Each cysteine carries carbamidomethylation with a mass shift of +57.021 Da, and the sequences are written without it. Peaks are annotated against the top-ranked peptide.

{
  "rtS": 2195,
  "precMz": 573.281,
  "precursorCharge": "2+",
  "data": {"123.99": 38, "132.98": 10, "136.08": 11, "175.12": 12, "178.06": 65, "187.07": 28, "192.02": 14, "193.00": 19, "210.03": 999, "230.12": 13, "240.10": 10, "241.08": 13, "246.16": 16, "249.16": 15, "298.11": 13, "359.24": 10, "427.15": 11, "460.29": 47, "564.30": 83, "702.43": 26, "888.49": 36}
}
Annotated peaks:
- a2, 249.16
- Y immonium, 136.08
Top hit: YIVTEDDYK
Assignment confidence: 0.60
Also possible: none found
Neutral mass: 1144.547 Da

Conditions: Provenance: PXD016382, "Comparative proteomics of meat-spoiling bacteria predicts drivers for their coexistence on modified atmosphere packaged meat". Sample details: material: bacterial cells; medium: meat simulation medium; time: exponential growth phase. The proteins underwent trypsin digestion. MS2 spectra: HCD, acquired on Q Exactive HF-X.